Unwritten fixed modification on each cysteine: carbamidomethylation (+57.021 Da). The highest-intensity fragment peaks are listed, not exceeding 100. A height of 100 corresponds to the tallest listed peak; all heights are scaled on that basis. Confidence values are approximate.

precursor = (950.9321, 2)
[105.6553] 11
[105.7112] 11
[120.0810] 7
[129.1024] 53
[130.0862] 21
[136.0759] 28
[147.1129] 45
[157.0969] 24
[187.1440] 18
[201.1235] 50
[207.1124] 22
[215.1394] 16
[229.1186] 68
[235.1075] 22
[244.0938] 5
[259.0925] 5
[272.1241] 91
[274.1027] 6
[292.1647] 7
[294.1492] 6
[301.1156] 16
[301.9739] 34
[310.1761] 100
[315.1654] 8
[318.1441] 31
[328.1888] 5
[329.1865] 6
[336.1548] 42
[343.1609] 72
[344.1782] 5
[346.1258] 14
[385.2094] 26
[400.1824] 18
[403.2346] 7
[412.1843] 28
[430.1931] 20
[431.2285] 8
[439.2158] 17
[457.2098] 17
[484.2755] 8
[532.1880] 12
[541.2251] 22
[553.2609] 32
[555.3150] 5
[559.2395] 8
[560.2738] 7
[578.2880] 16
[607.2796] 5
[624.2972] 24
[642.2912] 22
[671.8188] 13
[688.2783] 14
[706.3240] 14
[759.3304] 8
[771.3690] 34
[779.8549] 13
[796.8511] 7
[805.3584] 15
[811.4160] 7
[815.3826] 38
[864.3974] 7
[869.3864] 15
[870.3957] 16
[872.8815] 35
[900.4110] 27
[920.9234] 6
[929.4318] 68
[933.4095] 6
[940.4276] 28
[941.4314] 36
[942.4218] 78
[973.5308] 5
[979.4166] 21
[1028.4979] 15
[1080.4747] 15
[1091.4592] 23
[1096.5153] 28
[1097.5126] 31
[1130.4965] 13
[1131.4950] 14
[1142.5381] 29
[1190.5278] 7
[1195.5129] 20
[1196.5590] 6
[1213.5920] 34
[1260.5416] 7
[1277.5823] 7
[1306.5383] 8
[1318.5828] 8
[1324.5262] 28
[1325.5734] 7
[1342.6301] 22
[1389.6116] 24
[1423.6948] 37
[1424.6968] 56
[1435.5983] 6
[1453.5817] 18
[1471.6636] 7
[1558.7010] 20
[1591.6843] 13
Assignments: 147.1129 (y1), 310.1761 (y2), 439.2158 (y3), 553.2609 (y4), 624.2972 (y5), 771.3690 (y6), 900.4110 (y7), 1028.4979 (y8), 1142.5381 (y9), 1213.5920 (y10), 1342.6301 (y11), 671.8188 (y11^2), 1471.6636 (y12), 1558.7010 (y13), 779.8549 (y13^2), 815.3826 (y14^2), 872.8815 (y15^2), 157.0969 (b1), 272.1241 (b2), 343.1609 (b3), 430.1931 (b4), 559.2395 (b5), 688.2783 (b6), 1130.4965 (b10), 1277.5823 (b11), 1591.6843 (b14), 130.0862 (y1-NH3), 292.1647 (y2-H2O), 607.2796 (y5-NH3), 1196.5590 (y10-NH3), 412.1843 (b4-H2O), 541.2251 (b5-H2O), 1260.5416 (b11-NH3), 129.1024 (a1), 315.1654 (a3), 942.4218 (precursor-NH3^2), 244.0938 (int(NE)), 259.0925 (int(EE)), 274.1027 (int(DAS)), 346.1258 (int(SEE)), 120.0810 (immonium F), 136.0759 (immonium Y), 1131.4950 (b10 13C)
Sequences that fit:
1. [Carbamyl]-IDASEEANKEFANEYK (fairly confident, 90%)
Modified residues: carbamylation on the N-terminus
Formula: C81H121N21O32
Calculated monoisotopic mass: 1899.8487 Da
Matched intensity: 50%
Backbone bonds with an ion: 15 of 15
Stretches of unproven order: none

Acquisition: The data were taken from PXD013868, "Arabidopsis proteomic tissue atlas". The analysed material came from Arabidopsis thaliana. Conditions of this sample: strain: Columbia-0; genotype: wild type. The digestion used trypsin. Acquisition: HCD on Q Exactive HF.